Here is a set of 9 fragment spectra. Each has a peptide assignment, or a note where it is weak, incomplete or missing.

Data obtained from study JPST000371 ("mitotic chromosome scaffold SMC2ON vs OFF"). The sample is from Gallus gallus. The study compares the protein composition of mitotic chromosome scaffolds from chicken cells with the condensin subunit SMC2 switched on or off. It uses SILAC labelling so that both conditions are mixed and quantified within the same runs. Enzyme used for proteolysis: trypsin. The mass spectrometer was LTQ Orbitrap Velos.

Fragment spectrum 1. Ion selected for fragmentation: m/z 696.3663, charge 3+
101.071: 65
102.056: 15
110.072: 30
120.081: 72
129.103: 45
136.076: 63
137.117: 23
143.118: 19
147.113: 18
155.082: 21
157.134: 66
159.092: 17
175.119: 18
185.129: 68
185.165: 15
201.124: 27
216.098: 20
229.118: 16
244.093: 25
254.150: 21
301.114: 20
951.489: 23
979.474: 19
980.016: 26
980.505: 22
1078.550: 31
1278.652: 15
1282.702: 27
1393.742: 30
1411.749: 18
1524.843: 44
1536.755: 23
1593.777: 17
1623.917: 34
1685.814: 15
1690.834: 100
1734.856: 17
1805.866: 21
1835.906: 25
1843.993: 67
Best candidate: (+57.02)-ADGYVLEGKELEFYLRK
Estimated probability: 65%
Not ruled out: AD(+57.02)GYVLEGKELEFYLRK - 5%; none of these - 30%
Observed mass: 2086.077 Da
Peaks accounted for (first sequence):
ion	m/z
y1	147.113
y11	1411.749
y12	1524.843
y13	1623.917
y15	1843.993
y16²⁺	980.016
b2	244.093
b3	301.114
y1-H2O	129.103
y11-H2O	1393.742
a1	101.071
a2	216.098
immonium E	102.056
immonium F	120.081
immonium Y	136.076

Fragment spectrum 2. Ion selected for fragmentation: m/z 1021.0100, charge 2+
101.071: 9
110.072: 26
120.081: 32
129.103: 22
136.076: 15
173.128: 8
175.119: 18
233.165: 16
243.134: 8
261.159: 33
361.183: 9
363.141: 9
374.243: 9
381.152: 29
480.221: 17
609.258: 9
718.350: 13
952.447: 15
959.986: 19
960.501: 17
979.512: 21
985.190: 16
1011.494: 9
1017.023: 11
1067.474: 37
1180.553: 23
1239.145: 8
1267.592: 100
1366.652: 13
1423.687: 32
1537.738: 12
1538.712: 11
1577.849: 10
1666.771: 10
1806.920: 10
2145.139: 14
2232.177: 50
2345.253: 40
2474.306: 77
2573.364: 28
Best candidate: FLIENGVSLDSFSQAAGER via the M+1 peak
Estimated probability: 99%
Modifications: none | Explained intensity: 46% | Bonds covered: 12 of 18 | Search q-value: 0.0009 | Observed mass: 2040.005 Da (M+1 peak)
Peaks accounted for:
ion	m/z
y1	175.119
y3	361.183
y7	718.350
y9	952.447
y10	1067.474
y11	1180.553
y12	1267.592
y13	1366.652
y14	1423.687
y16	1666.771
b2	261.159
b3	374.243
b14	1537.738
a2	233.165
prec-H2O²⁺	1011.494
IE internal	243.134
immonium Q	101.071
immonium F	120.081

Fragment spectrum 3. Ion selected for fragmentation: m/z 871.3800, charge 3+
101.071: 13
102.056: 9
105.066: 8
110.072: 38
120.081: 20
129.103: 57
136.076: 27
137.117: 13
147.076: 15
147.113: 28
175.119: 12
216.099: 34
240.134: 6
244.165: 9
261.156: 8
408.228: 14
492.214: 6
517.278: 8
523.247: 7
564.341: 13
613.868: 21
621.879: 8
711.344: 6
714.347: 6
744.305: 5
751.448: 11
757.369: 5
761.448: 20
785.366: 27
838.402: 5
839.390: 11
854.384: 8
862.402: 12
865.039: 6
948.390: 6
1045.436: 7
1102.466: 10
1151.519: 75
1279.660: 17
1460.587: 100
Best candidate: SQDEQKDTFEHDPSESLDDFNK via the M+1 peak
Estimated probability: 90%
Modifications: none | Explained intensity: 60% | Bonds covered: 8 of 21 | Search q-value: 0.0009 | Observed mass: 2611.118 Da (M+1 peak)
Peaks accounted for:
ion	m/z
y1	147.113
y2	261.156
y3	408.228
y4	523.247
y7	838.402
y10	1151.519
y16²⁺	948.390
b2	216.099
b12	1460.587
b19²⁺	1102.466
y1-H2O	129.103
prec-H2O³⁺	865.039
immonium Q	101.071
immonium E	102.056
immonium H	110.072
immonium F	120.081

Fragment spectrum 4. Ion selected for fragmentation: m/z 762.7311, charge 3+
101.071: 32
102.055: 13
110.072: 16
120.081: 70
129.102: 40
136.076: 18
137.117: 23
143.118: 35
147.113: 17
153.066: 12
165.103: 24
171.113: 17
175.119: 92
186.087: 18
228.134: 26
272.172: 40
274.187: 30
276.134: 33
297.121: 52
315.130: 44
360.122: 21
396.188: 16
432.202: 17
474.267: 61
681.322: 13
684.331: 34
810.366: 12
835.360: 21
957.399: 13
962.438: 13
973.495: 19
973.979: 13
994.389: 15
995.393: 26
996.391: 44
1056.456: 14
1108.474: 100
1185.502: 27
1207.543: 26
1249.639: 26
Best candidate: GLGLDESGTAK(+8.01)PAGAGLVGQENAR(+10.01)
Estimated probability: 55%
Not ruled out: none of these - 45%
Observed mass: 2285.171 Da
Peaks accounted for:
ion	m/z
y6	684.331
y20²⁺	973.495
b2	171.113
b3	228.134
a2	143.118
immonium Q	101.071
immonium E	102.055

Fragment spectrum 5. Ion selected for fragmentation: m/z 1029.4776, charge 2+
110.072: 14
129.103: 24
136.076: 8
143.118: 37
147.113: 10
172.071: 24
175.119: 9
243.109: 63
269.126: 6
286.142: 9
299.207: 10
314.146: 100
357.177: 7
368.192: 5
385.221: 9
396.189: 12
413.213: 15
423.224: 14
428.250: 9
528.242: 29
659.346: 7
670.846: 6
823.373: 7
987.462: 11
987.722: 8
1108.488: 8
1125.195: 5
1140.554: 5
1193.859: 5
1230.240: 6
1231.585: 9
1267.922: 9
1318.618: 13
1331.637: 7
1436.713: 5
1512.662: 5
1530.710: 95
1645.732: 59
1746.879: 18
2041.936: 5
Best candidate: (+57.02)-GGAAVDPDSGLEDSAHVFEK
Estimated probability: 65%
Not ruled out: none of these - 35%
Observed mass: 2056.941 Da
Peaks accounted for:
ion	m/z
y1	147.113
y3	423.224
y5	659.346
y11	1231.585
y12	1318.618
y14	1530.710
y15	1645.732
y15²⁺	823.373
b2	172.071
b3	243.109
b4	314.146
b5	413.213
b6	528.242
y1-H2O	129.103
b12-H2O	1108.488
a5	385.221
AVD internal	286.142
AAVD internal	357.177
immonium H	110.072

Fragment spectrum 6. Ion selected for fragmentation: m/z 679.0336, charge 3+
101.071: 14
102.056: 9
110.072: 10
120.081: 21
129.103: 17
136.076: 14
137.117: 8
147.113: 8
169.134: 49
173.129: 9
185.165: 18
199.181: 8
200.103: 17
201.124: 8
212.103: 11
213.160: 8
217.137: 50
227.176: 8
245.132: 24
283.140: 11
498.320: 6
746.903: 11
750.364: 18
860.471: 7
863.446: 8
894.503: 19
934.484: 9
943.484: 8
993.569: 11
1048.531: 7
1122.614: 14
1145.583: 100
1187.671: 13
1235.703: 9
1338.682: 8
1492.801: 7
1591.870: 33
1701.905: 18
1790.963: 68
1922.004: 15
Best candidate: LMAQVEQLEVFQK(+8.01)EQAK(+8.01)
Estimated probability: 99%
Modifications: a heavy SILAC label on K13 and a heavy SILAC label on K17 | Explained intensity: 50% | Bonds covered: 9 of 16 | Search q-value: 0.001 | Observed mass: 2034.079 Da
Peaks accounted for:
ion	m/z
y7	894.503
y8	993.569
y9	1122.614
y10	1235.703
y12	1492.801
y12²⁺	746.903
y13	1591.870
y14²⁺	860.471
y15	1790.963
y16	1922.004
b2	245.132
y1-H2O	137.117
y14-H2O	1701.905
a2	217.137
AQ internal	200.103
immonium Q	101.071
immonium E	102.056
immonium F	120.081

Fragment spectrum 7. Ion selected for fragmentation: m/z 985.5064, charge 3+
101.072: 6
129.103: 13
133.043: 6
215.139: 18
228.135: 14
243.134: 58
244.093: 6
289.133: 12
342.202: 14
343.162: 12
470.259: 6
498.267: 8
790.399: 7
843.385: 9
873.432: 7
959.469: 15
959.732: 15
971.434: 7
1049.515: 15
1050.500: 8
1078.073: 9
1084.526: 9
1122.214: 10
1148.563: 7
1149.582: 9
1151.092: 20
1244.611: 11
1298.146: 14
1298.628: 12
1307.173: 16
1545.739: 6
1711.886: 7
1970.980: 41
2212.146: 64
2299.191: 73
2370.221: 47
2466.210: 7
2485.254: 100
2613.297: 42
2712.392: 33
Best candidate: IEVQDASGGTTALR(+10.01)PSASTQALSSSVSTSK(+8.01)
Estimated probability: 90%
Modifications: a heavy SILAC label on R14 and a heavy SILAC label on K30 | Explained intensity: 70% | Bonds covered: 9 of 29 | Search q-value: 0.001 | Observed mass: 2953.497 Da
Peaks accounted for:
ion	m/z
y8	790.399
y17	1711.886
y22²⁺	1078.073
y23	2212.146
y24	2299.191
y25	2370.221
y26	2485.254
y27	2613.297
y27²⁺	1307.173
y28	2712.392
b2	243.134
b3	342.202
b4	470.259
y27-NH3²⁺	1298.628
b27-NH3²⁺	1298.146
a2	215.139
VQ internal	228.135
QD internal	244.093
VQD internal	343.162
immonium Q	101.072

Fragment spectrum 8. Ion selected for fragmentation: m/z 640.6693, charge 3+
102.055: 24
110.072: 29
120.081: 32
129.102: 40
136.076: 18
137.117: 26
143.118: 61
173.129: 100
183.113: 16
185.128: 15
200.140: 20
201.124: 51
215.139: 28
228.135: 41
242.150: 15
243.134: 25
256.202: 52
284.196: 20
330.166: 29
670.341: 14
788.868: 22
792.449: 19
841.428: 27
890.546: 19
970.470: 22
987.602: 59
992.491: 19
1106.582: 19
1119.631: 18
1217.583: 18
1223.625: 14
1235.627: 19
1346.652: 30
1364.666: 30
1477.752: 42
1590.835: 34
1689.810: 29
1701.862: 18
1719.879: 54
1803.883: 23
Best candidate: SLELIEEK(+8.01)EGELDELR(+10.01)
Estimated probability: 99%
Modifications: a heavy SILAC label on K8 and a heavy SILAC label on R16 | Explained intensity: 49% | Bonds covered: 9 of 15 | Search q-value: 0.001 | Observed mass: 1918.986 Da
Peaks accounted for:
ion	m/z
y1	185.128
y7	841.428
y8	970.470
y9	1106.582
y10	1235.627
y11	1364.666
y12	1477.752
y13	1590.835
y14	1719.879
b2	201.124
b3	330.166
y11-H2O	1346.652
y14-H2O	1701.862
b2-H2O	183.113
a2	173.129
LE-CO internal	215.139
LE internal	243.134
immonium E	102.055

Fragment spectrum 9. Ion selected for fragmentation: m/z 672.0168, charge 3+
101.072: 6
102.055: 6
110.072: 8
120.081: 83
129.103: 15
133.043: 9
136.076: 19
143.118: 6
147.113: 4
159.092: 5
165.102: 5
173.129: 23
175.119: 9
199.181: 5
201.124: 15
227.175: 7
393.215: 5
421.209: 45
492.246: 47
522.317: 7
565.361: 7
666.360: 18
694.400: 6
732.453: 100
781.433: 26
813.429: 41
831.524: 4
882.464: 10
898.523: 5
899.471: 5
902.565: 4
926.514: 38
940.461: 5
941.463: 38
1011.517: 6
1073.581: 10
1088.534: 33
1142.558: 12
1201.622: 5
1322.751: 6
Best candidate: R(+10.01)PPSAFFLFC(+57.02)SEFR(+10.01)PK(+8.01)
Estimated probability: 90%
Modifications: a heavy SILAC label on R1, carbamidomethylation on C10, a heavy SILAC label on R14 and a heavy SILAC label on K16 | Explained intensity: 46% | Bonds covered: 7 of 15 | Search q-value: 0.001 | Observed mass: 2013.029 Da
Peaks accounted for:
ion	m/z
y4	565.361
y5	694.400
y6	781.433
y7	941.463
y8	1088.534
y9	1201.622
b6	666.360
b7	813.429
b8	926.514
b9	1073.581
a8	898.523
immonium E	102.055
immonium F	120.081
immonium C(cam)	133.043